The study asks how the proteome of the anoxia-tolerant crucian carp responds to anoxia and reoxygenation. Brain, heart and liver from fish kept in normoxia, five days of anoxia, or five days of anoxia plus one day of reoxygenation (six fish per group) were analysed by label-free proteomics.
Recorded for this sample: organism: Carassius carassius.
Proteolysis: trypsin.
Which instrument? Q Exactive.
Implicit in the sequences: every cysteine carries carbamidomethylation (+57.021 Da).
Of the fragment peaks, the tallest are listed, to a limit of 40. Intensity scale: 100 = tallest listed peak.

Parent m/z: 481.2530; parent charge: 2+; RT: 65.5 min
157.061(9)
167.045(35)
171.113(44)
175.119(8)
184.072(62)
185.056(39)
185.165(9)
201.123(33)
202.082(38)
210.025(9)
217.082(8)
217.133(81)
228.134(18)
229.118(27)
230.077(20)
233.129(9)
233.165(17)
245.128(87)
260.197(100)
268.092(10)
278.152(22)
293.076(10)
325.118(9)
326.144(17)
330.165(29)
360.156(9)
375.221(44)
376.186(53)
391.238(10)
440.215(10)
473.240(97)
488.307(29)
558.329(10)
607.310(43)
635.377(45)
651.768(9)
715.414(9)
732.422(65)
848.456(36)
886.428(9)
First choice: NDPFIDLK, 99%
Mods: none; Formula: C44H68N10O14; Precursor mass error: -0.2 ppm; Intensity explained: 41%; Measured neutral mass: 960.491 Da
Marked peaks: a2 202.082; b2 230.077; y2 260.197; internal DPF 360.156; y3 375.221; internal FID 376.186; internal DPFI 473.240; y4 488.307; y5 635.377; y6 732.422